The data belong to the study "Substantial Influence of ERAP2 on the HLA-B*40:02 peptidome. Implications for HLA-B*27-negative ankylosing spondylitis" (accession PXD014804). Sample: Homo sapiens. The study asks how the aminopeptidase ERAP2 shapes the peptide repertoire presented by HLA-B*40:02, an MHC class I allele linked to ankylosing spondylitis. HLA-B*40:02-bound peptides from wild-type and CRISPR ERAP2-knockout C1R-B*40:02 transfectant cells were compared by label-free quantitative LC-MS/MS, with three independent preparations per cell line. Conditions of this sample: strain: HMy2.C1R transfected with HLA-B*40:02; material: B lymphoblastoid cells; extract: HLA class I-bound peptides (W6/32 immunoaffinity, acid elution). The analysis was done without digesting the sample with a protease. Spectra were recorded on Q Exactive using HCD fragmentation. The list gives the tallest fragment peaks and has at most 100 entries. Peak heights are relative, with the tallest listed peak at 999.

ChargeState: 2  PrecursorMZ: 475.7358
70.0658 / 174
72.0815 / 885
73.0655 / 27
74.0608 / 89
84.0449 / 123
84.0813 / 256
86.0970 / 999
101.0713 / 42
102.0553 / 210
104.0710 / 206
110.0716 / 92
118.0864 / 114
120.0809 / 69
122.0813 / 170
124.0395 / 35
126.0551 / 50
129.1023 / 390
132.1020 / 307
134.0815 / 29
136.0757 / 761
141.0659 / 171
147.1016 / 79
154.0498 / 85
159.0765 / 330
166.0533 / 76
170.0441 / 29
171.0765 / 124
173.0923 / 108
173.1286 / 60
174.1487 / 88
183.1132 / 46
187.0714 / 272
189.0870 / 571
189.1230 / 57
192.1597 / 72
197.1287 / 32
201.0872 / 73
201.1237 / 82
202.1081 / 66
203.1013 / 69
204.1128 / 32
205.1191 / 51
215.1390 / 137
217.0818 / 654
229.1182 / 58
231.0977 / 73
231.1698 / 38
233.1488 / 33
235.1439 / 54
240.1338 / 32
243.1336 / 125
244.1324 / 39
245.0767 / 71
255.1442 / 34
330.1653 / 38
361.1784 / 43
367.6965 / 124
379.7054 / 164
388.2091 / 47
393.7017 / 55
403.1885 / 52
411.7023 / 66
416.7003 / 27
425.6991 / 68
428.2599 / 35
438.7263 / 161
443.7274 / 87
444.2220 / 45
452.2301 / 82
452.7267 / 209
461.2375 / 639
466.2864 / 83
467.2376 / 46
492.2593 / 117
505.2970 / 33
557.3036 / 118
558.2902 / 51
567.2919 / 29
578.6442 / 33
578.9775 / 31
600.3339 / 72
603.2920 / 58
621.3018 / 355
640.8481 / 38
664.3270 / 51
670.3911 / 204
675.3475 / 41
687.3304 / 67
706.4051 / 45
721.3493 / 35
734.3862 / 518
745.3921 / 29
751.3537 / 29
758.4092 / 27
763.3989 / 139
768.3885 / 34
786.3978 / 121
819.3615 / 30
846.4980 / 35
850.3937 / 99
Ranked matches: {"SEIERM[Oxidation]GL": 0.98}
Mods: oxidation on M6 | Chemical formula: C38H67N11O15S | Error: +3.3 ppm | Matched intensity: 34% | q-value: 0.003 | Protein match: Heterogeneous nuclear ribonucleoprotein M (HNRNPM, P52272) | Location: 432-439 | Protein's organism: Homo sapiens | Precursor neutral mass: 949.457 Da | Order not fixed by the main ion series: S1-E2, R5-M6
Ion assignments:
84.0449	imm E-H2O
86.0970	imm L/I
102.0553	imm E
132.1020	y1
189.0870	a2
189.1230	y2
217.0818	b2
330.1653	b3
367.6965	y6++
428.2599	y4-CH4SO
492.2593	y4
557.3036	y5-CH4SO
603.2920	y5-H2O
621.3018	y5
670.3911	y6-CH4SO
734.3862	y6
819.3615	b7